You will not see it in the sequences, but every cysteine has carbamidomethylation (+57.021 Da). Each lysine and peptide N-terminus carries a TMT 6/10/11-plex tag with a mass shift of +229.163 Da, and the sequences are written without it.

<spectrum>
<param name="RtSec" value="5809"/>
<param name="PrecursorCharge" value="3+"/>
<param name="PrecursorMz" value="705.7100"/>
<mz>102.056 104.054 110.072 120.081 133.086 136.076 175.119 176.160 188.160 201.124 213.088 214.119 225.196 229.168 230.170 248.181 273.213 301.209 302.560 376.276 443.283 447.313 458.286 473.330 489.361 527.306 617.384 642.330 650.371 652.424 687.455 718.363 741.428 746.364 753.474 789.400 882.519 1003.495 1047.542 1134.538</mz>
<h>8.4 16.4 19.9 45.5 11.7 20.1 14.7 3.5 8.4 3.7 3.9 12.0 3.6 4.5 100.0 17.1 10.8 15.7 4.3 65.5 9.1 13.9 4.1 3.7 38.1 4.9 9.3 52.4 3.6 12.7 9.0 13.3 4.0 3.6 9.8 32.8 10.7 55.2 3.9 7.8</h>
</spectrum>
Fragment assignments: 102.056 = imm E; 104.054 = imm M; 120.081 = imm F; 136.076 = imm Y; 230.170 = tag ion; 273.213 = a1; 301.209 = b1; 376.276 = y1; 489.361 = y2; 527.306 = b3; 642.330 = b4; 652.424 = y3; 753.474 = y4; 789.400 = b5; 882.519 = y5; 1003.495 = b7; 1134.538 = b8
Top hit: APEDFVDMVETYLK - 0.99
Monoisotopic mass: 2114.1011 Da
Error: +3.3 ppm
Explained intensity: 73%
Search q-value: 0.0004
Organism: Mus musculus
Neutral mass: 2114.108 Da
Stretches of unproven order: P2-E3, V6-D7

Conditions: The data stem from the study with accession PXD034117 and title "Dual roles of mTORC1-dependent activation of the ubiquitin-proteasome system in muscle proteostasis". Sample species: Mus musculus. Sample details: material: skeletal muscle. The proteins had been digested by trypsin. The instrument used was Q Exactive HF.